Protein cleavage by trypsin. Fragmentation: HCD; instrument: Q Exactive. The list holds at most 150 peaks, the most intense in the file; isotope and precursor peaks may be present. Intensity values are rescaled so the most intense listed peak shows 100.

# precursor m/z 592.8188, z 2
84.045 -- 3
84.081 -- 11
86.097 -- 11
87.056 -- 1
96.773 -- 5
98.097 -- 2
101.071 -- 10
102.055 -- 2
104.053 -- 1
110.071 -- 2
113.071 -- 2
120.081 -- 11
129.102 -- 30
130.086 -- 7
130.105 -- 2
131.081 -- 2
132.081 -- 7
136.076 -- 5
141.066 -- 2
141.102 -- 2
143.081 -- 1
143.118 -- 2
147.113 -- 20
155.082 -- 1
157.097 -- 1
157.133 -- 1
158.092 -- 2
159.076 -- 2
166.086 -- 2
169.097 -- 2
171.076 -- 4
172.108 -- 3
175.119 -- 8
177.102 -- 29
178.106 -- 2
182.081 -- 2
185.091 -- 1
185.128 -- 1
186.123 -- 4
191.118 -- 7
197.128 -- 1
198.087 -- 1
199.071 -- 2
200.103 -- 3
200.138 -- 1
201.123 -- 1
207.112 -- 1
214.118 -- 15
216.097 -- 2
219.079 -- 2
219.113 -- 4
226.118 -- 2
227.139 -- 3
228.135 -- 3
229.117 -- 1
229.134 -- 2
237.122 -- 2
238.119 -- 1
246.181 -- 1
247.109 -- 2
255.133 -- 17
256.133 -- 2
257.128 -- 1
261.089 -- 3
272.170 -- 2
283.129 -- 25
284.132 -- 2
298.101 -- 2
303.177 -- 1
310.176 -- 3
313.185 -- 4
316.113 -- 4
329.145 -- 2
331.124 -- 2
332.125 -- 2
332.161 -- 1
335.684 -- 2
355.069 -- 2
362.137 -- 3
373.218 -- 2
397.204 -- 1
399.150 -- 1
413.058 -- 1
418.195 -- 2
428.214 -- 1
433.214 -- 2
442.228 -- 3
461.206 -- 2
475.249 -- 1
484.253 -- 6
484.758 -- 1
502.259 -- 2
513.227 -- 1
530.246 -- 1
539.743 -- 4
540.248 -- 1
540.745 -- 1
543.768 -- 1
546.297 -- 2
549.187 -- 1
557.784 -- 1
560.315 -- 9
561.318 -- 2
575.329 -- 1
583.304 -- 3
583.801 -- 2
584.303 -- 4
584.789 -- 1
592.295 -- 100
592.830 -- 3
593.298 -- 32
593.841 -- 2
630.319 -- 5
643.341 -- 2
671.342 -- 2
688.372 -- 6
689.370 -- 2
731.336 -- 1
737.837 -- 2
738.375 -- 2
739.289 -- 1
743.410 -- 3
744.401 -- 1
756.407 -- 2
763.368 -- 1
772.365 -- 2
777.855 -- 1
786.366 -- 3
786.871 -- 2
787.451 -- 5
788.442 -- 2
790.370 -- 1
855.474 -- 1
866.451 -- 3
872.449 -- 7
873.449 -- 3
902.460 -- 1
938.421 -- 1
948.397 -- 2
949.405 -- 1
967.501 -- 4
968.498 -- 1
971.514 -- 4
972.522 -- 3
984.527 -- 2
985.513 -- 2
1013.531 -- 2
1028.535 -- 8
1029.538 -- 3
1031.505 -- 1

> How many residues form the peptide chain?
Length: 10 residues.

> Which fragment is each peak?
y1 = 175.12; y2 = 272.17; y3 = 373.22; y4 = 502.26; y5 = 630.32; y6 = 743.41; y7 = 872.45; y8 = 971.51; y9 = 1028.54; b1 = 157.10; b2 = 214.12; b3 = 313.19; b4 = 442.23; y1-NH3 = 158.09; y4-H2O = 484.25; y7-NH3^2 = 428.21; a1 = 129.10; a2 = 186.12; parent-NH3^2 = 584.30; imm E-H2O = 84.05; imm L/I = 86.10; imm Q = 101.07; imm E = 102.06; a1 isotope = 130.11; y7 isotope = 873.45; y8 isotope = 972.52; y9 isotope = 1029.54

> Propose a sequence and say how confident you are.
#1 [Carbamidomethyl]-VGVEIQETPR (prob. 0.85)

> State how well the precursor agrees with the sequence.
The theoretical value, m/z 592.8171, yields a relative error of +2.8 ppm.

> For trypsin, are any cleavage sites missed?
None.

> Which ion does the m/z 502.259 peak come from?
That's y4 at m/z 502.259, in other words the last 4 residues (ETPR), charge 1+.